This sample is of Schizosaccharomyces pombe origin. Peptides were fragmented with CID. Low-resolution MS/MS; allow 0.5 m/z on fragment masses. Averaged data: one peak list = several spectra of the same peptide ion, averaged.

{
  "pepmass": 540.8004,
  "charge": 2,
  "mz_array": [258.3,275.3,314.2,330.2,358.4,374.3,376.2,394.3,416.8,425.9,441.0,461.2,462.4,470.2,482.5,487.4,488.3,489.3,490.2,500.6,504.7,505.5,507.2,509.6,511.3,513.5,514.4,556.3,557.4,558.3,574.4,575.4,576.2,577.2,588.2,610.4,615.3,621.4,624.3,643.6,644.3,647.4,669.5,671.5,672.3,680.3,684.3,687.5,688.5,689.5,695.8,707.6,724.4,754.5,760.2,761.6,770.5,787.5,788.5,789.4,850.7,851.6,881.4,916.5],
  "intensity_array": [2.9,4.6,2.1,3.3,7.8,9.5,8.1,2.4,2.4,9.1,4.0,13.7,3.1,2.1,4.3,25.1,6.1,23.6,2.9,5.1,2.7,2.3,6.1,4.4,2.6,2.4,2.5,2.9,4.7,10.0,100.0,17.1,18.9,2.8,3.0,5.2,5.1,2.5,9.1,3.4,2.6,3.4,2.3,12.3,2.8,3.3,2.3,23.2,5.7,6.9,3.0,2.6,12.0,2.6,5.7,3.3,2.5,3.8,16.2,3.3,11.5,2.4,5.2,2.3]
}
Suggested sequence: ETYLSLVQK (99%)
Bonds covered: 6 of 8; Taxon: Schizosaccharomyces pombe; Order taken from the database: E1-T2, Q8-K9
Ion assignments:
275.3 y_2
374.3 y_3
376.2 b_3-H2O
394.3 b_3
425.9 y_7^2
487.4 y_4
488.3 y_4 iso1
489.3 b_4-H2O
490.2 b_4-H2O iso1
507.2 b_4
557.4 y_5-NH3
574.4 y_5
575.4 y_5 iso1
669.5 y_6-H2O
687.5 y_6
688.5 y_6 iso1
689.5 b_6-H2O
788.5 b_7-H2O
789.4 b_7-H2O iso1
850.7 y_7
851.6 y_7 iso1
916.5 b_8-H2O